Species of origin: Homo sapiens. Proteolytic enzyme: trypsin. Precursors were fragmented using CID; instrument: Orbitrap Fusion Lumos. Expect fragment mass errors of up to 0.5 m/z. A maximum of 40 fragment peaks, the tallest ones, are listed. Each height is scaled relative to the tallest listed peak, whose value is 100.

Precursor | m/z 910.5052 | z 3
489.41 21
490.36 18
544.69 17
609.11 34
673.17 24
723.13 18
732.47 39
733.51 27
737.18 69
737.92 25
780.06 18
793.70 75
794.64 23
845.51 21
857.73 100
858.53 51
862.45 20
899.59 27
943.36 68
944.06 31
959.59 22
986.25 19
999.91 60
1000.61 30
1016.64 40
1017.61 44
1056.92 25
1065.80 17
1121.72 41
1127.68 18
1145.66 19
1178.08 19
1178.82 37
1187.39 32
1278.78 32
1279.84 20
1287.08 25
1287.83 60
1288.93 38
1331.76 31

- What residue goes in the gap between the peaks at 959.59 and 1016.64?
  The difference is 57.05, which corresponds to glycine (G), residue mass 57.02.

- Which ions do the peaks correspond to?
  - y2, 489.41
- b5^2, 544.69
- b6^2, 609.11
- b7^2, 673.17
- y4, 732.47
- b8^2, 737.18
- b9^2, 793.70
- y5, 845.51
- b10^2, 857.73
- b12^2, 943.36
- y6, 959.59
- b13^2, 999.91
- y7, 1016.64
- b14^2 or y14-17^2, 1056.92
- y8-17, 1127.68

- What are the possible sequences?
  1. [TMT6plex]-QNEK[TMT6plex]EEQQLQGNINELK[TMT6plex] - near certain

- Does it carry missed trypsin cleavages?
  The count is 1, after K4.

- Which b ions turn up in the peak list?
  b5, b6, b7, b8, b9, b10, b12 and b13.

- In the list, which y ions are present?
  y2, y4, y5, y6 and y7.